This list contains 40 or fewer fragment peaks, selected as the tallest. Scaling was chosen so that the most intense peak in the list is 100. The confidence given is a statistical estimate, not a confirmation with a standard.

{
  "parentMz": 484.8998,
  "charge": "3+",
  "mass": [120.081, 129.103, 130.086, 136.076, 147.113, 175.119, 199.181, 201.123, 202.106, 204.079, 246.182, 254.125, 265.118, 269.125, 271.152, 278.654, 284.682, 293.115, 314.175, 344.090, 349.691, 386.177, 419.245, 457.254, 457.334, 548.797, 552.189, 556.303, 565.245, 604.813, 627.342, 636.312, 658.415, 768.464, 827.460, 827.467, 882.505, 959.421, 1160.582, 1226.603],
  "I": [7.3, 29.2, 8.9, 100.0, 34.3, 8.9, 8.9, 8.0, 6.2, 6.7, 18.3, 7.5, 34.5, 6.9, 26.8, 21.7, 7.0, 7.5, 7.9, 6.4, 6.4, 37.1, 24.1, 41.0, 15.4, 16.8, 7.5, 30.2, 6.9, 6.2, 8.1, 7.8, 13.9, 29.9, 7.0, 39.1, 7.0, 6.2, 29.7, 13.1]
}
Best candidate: YEMM[+15.9949]SHELAVVK
Confidence: 55%
Could also be: YEM[+15.9949]MSHELAVVK (prob. 35%)
Protein: Structural maintenance of chromosomes protein (LOC113492451, A0A7E5VBM4); Location: 716-727; Taxon: Trichoplusia ni
Annotation (best match):
- 129.103: y1-H2O
- 130.086: y1-NH3
- 136.076: immonium Y
- 147.113: y1
- 246.182: y2
- 265.118: a2
- 293.115: b2
- 314.175: internal ELA
- 636.312: y11-H2O++
- 658.415: y6
- 882.505: y8
- 1160.582: y10

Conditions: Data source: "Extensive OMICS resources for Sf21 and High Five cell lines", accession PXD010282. Organisms in this study: Spodoptera frugiperda and Trichoplusia ni. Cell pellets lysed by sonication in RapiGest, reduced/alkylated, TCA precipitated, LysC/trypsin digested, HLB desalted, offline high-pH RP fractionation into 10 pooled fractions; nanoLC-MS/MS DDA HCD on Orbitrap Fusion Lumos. The proteins were cleaved with trypsin. Where isotope peaks gave a fragment's charge, it was converted to its singly charged m/z.